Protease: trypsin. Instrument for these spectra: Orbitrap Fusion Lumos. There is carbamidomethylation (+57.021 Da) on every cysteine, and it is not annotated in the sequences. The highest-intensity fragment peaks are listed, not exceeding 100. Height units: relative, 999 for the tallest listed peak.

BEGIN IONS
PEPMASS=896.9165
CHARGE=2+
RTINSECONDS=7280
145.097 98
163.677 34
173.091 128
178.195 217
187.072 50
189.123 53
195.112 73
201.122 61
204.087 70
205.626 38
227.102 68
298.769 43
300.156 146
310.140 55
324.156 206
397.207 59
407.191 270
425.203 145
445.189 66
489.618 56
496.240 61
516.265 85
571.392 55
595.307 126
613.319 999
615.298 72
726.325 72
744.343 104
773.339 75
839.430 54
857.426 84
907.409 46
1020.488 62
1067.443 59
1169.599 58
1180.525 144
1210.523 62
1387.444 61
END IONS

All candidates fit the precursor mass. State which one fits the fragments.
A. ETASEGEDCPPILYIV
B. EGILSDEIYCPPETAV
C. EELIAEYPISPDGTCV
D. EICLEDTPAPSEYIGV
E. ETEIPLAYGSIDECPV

EGILSDEIYCPPETAV, option B.

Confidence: almost certain
Peak annotations: 145.097 -> internal TA-CO, 173.091 -> internal TA, 187.072 -> b2, 189.123 -> y2, 195.112 -> internal PP, 201.122 -> internal LS, 227.102 -> internal PE, 300.156 -> b3, 324.156 -> internal PPE, 425.203 -> internal PPET, 445.189 -> internal LSDE, 496.240 -> internal PPETA, 516.265 -> y5, 595.307 -> y6-H2O, 613.319 -> y6, 615.298 -> b6, 726.325 -> b7-H2O, 744.343 -> b7, 773.339 -> y7, 857.426 -> b8, 1020.488 -> b9, 1180.525 -> b10